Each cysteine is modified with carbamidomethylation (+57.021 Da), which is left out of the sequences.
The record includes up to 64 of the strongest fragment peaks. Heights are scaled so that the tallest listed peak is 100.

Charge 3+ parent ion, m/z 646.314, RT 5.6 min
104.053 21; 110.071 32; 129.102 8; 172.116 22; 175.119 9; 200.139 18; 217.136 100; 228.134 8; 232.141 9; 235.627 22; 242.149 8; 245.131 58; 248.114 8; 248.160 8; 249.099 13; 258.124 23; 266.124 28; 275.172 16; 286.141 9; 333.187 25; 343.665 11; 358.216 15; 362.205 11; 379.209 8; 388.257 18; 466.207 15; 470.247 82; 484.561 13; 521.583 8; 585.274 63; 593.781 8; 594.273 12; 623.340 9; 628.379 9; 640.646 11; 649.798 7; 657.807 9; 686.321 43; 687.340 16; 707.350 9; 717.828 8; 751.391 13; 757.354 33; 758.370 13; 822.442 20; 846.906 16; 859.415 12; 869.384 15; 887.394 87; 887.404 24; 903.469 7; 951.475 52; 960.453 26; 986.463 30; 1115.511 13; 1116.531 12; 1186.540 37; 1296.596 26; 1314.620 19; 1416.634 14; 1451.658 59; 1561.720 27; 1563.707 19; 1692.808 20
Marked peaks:
m/z 175.119: y1 +R
m/z 232.141: y2 +G
m/z 333.187: y3 +T
m/z 887.394: y8
m/z 986.463: y9 +V
m/z 1115.511: y10 +E
m/z 1186.540: y11 +A
m/z 593.781: y11²⁺
m/z 1314.620: y12 +Q
m/z 657.807: y12²⁺
m/z 1451.658: y13 +H
m/z 1692.808: y15 +LQ
m/z 846.906: y15²⁺
m/z 245.131: b2 +ML
m/z 358.216: b3 +L
m/z 623.340: b5 +QH
m/z 751.391: b6 +Q
m/z 822.442: b7 +A
m/z 951.475: b8 +E
m/z 869.384: y8-H2O
m/z 585.274: y11-NH3²⁺
m/z 1296.596: y12-H2O
m/z 1561.720: y14-H2O
m/z 717.828: b13-NH3²⁺
m/z 217.136: a2
m/z 640.646: precursor-NH3³⁺
m/z 242.149: int(LQ)
m/z 266.124: int(QH)
m/z 379.209: int(LQH)
m/z 466.207: int(HQAE)
m/z 104.053: imm M
m/z 110.071: imm H
Proposed peptide: MLLQHQAEVNATDH[Oxidation]TGR
Match probability: 0.99
Lower-ranked matches: none close
Formula: C79H129N27O28S | Matched intensity: 61% | Backbone bonds with an ion: 11 of 16 | Neutral mass: 1935.920 Da | Stretches of unproven order: M1-L2, N10-H14

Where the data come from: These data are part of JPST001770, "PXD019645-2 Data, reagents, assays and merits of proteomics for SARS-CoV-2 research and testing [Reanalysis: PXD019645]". Protease: trypsin. Note that the instrument was Orbitrap Fusion Lumos.